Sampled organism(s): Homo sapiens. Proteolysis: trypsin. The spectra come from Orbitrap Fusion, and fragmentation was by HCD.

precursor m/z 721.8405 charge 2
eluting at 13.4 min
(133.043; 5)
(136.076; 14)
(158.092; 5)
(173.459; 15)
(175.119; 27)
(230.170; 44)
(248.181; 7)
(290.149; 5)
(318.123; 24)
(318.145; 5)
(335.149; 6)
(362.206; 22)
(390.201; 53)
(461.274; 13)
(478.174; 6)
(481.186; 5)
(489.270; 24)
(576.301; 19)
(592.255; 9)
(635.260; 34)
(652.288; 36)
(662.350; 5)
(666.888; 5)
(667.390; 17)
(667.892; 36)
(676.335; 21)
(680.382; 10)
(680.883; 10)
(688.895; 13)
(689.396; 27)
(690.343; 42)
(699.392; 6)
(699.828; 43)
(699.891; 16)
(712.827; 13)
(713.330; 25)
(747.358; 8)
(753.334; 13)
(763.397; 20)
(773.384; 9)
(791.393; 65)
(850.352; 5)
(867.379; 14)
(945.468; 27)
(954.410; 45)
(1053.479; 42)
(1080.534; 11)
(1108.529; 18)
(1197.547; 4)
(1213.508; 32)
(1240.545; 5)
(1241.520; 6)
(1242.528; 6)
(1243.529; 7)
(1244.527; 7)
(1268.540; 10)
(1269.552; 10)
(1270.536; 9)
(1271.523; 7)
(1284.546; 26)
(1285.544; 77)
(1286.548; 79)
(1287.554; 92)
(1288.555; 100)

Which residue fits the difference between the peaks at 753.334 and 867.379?
Gap: 114.045 | Match: asparagine (N) | Residue mass: 114.043

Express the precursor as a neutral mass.
The calculation (m/z − 1.00728) × 2 returns 1441.666 Da.

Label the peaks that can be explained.
175.119 y1 +R, 335.149 y2 +C(+57.02), 652.288 y5 +PGY, 753.334 y6 +T, 867.379 y7 +N, 954.410 y8 +S, 1053.479 y9 +V, 390.201 b1 +(+229.16)-C(+57.02), 489.270 b2 +V, 576.301 b3 +S, 690.343 b4 +N, 791.393 b5 +T, 945.468 b7 +PG, 1108.529 b8 +Y, 158.092 y1-NH3, 318.123 y2-NH3, 481.186 y3-NH3, 635.260 y5-NH3, 850.352 y7-NH3, 773.384 b5-H2O, 362.206 a1, 461.274 a2, 662.350 a4, 763.397 a5, 1080.534 a8, 713.330 prec-NH3++, 318.145 int(PGY), 478.174 int(PGYC(+57.02)), 133.043 C(cam) immonium, 136.076 Y immonium, 230.170 whole tag

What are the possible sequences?
(+229.16)-C(+57.02)VSNTPGYC(+57.02)R
Conf.: near certain, 99%
Other candidates: none

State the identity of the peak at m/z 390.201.
m/z: 390.201 | Ion: b1 | Description: the first residue (C), charge 1+

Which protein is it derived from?
Beta-defensin 132 (DEFB132, Q7Z7B7), residues 27 to 36.

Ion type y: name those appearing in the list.
y1, y2, y5, y6, y7, y8 and y9.

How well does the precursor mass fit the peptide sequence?
The m/z should be 721.8395 in theory, so the error is +1.3 ppm.